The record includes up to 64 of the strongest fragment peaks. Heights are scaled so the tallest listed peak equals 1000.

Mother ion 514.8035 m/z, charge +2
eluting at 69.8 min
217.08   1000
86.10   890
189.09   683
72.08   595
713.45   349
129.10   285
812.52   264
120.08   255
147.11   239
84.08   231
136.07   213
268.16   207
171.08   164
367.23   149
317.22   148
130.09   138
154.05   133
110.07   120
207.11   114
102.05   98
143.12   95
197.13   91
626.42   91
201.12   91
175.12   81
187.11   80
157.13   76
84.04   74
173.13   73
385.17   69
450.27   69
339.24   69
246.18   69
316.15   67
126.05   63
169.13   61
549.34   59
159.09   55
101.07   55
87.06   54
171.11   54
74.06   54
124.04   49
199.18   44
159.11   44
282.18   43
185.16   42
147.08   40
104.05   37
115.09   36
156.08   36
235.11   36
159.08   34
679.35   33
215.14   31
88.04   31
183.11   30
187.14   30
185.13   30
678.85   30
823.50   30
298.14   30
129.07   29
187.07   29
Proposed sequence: SEVSIPVAVK
Match confidence: secure, 99%
Modified residues: none; Calculated monoisotopic mass: 1027.5914 Da; Share of listed intensity explained: 73%; Residues whose order the peaks leave open: S1-E2, I5-V7
Matched peaks: imm(V) at 72.08 | imm(E-H2O) at 84.04 | imm(K-NH3) at 84.08 | imm(L/I) at 86.10 | imm(E) at 102.05 | y1-H2O at 129.10 | y1-NH3 at 130.09 | VA-CO internal at 143.12 | y1 at 147.11 | VS-CO internal at 159.11 | PV-CO internal at 169.13 | VA internal at 171.11 | SI-CO internal at 173.13 | SI-H2O internal at 183.11 | VS internal at 187.11 | a2 at 189.09 | PV internal at 197.13 | SI internal at 201.12 | b2 at 217.08 | y2 at 246.18 | PVA internal at 268.16 | b3-H2O at 298.14 | b3 at 316.15 | y3 at 317.22 | PVAV internal at 367.23 | b4-H2O at 385.17 | y6 at 626.42 | y7 at 713.45 | y8 at 812.52

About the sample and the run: The digest was prepared with trypsin. Measured on Q Exactive Plus (HCD).